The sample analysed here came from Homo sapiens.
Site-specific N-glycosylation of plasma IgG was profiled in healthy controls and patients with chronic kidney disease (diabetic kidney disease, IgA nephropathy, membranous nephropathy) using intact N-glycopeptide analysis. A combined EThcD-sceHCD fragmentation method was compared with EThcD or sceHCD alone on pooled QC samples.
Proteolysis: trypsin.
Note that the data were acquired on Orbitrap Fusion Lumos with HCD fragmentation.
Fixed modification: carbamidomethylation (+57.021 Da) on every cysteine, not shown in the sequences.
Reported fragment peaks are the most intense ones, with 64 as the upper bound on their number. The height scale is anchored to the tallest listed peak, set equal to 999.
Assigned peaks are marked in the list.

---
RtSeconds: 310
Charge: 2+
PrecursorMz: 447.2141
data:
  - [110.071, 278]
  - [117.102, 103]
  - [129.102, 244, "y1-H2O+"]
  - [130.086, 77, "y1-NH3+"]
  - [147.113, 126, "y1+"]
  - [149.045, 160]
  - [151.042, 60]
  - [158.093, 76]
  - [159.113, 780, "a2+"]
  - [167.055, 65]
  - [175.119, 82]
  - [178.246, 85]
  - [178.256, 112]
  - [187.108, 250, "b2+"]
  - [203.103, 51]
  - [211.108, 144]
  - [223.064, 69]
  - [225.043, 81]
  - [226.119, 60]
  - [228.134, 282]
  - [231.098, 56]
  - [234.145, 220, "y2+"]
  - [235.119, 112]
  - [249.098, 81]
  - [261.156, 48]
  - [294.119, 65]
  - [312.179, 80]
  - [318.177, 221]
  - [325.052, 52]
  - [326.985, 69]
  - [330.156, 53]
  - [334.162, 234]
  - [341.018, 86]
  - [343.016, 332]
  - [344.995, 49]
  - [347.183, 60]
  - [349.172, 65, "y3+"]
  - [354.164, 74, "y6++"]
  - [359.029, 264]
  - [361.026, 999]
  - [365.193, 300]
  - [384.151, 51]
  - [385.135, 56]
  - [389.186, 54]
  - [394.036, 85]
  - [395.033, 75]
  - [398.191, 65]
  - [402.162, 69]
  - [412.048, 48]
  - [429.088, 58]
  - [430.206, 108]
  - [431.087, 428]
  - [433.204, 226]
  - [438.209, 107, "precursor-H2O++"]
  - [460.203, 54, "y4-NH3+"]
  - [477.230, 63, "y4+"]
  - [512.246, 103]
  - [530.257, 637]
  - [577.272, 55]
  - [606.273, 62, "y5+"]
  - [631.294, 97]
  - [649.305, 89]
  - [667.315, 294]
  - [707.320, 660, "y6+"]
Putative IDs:
1. SVTEQDSK (very strong)
Modified residues: none
Calculated monoisotopic mass: 892.4138 Da
Explained intensity: 27%
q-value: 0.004
Precursor neutral mass: 892.414 Da
Peptide ends: one end was not made by the enzyme
Order taken from the database: S1-V2